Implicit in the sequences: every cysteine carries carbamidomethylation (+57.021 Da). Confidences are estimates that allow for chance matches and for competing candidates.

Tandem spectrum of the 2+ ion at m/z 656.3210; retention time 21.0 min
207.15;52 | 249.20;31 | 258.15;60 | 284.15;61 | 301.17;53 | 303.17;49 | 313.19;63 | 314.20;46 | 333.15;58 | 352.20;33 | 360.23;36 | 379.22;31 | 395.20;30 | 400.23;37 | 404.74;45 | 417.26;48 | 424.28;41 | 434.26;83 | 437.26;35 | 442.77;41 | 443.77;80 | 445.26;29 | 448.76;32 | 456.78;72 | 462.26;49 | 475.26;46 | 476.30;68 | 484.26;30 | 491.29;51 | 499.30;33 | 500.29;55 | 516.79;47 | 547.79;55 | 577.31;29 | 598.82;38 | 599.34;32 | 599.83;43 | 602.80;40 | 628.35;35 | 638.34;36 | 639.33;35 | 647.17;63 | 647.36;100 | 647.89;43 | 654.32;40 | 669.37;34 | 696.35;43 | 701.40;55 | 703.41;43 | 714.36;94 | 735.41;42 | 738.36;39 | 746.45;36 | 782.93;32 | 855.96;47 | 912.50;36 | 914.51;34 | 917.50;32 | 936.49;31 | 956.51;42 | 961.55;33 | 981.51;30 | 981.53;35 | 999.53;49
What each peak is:
* 400.23 = y3 +SFF
* 499.30 = y4 +V
* 735.41 = y6 +HV
* 999.53 = y8 +TY
* 599.34 = y10²⁺ +PT
* 577.31 = b5
* 714.36 = b6 +H
* 912.50 = b8 +VV
* 313.19 = y2 or b3
* 500.29 = y8²⁺ or b9²⁺
* 981.51 = b9-H2O or y8-H2O
* 647.36 = parent-H2O²⁺
Best candidate: NPTTYHVVSFF [0.99]
PTMs: none | Precursor error: -1.6 ppm | Intensity explained: 21% | Cleavages seen: 6 of 10 | Protein match: Vacuolar aminopeptidase 1 (APE1, P14904)

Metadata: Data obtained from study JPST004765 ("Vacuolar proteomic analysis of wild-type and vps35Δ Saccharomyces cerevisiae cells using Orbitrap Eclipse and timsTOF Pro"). Species sampled: Saccharomyces cerevisiae. Label-free proteomics of vacuoles isolated from wild-type and vps35Δ (retromer-deficient) Saccharomyces cerevisiae BY4741 cells harvested at stationary phase. The aim is to identify retromer cargoes that accumulate on vacuoles when retromer fails and that promote vacuolar membrane curvature linked to lipid droplet degradation. Sample conditions: strain: BY4741; material: isolated vacuoles; genotype: wild type; time: stationary phase. The peptides result from digestion with trypsin. Fragment m/z values are accurate only to about 0.5.